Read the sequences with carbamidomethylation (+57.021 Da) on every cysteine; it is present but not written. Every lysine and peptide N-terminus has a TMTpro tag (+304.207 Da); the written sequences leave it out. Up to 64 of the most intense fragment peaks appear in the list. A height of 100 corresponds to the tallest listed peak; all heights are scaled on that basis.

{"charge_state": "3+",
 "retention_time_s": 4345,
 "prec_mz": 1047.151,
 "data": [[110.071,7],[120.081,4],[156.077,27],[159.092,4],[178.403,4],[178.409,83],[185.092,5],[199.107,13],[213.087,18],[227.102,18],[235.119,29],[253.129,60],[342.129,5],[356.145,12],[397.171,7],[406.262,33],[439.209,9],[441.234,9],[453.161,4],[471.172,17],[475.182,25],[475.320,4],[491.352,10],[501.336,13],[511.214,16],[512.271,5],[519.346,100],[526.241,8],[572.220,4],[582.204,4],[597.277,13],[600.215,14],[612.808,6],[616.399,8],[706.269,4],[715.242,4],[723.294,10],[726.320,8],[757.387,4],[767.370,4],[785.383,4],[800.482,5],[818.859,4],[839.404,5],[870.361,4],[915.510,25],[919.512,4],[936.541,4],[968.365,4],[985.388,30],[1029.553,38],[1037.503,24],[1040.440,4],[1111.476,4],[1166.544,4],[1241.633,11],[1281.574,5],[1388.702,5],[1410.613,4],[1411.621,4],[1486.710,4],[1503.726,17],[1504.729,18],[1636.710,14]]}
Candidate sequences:
1. TLPPSDNPDFDPEEDEPTLEASWPH	99%
PTMs: only the fixed ones
Molecular formula: C133[13C]7H200N30[15N]2O50
Calculated mass: 3138.4267 Da
Explained intensity: 78%
Bond coverage: 20 of 24
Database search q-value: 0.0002
Source protein: Serine/threonine-protein phosphatase 2A 56 kDa regulatory subunit alpha isoform (PPP2R5A, Q15172)
Protein's organism: Homo sapiens
Peptide ends: one end was not made by the enzyme
Fragment ions: H immonium 110.071, F immonium 120.081, y1 156.077, W immonium 159.092, int. PS 185.092, int. PT 199.107, int. PD 213.087, int. PE 227.102, y2-H2O 235.119, y2 253.129, int. DPE 342.129, int. PEE 356.145, int. PPSD 397.171, b1 406.262, y3 439.209, int. EPTL 441.234, int. DPEE 471.172, int. PDFD 475.182, a2 491.352, b2-H2O 501.336, int. PPSDN 511.214, int. PTLEA 512.271, b2 519.346, y4 526.241, y5 597.277, int. PEEDE 600.215, b3 616.399, y6 726.320, b5 800.482, y14 2+ 818.859, y7 839.404, b6 915.510, b7 1029.553, y9 1037.503, y10 1166.544, b9 1241.633, y11 1281.574, b10 1388.702, y12 1410.613, y12 M+1 1411.621, b11-NH3 1486.710, b11 1503.726, b11 M+1 1504.729, y14 1636.710

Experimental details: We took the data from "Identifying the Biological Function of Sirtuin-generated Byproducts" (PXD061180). The sample was sourced from Homo sapiens. Recorded for this sample: strain: HCT116; material: cell lysate; extract: soluble fraction after 48-58 °C heat gradient; multiplexed treatments: water control, O-acetyl-ADP-ribose, ADP-ribose, nicotinamide, NAD, AMP (1 mM each). The digesting enzyme was trypsin. Instrument used: Orbitrap Fusion Lumos. Fragmentation used: HCD.